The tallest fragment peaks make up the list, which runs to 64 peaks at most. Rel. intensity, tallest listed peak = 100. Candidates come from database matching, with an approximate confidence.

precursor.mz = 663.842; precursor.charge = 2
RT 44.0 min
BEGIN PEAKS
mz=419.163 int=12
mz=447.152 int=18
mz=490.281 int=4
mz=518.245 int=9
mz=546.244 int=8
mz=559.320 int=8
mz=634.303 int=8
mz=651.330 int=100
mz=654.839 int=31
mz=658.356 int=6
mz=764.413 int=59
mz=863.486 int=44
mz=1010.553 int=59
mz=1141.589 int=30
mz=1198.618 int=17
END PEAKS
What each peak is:
* 651.330 = y5
* 764.413 = y6
* 863.486 = y7
* 1010.553 = y8
* 1141.589 = y9
* 1198.618 = y10
* 634.303 = y5-NH3
* 546.244 = b5-NH3
* 654.839 = parent-H2O²⁺
Assignment: QGMFVIPFMTR (99%)
Modifications: none
Formula: C61H95N15O14S2
Share of listed intensity explained: 86%
Backbone bonds with an ion: 6 of 10
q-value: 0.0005
Protein: Photosystem II CP47 reaction center protein (psbB, P56777)
Residues: 58-68
Protein's organism: Arabidopsis thaliana
Precursor neutral mass: 1325.669 Da

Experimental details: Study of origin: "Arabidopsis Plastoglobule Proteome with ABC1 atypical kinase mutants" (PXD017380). The sample was taken from Arabidopsis thaliana. Experimental condition: strain: Col-0; time: 2.5 weeks growth; medium: soil, 16 hour photoperiod. The sample was digested using trypsin. Acquisition was done on Q Exactive.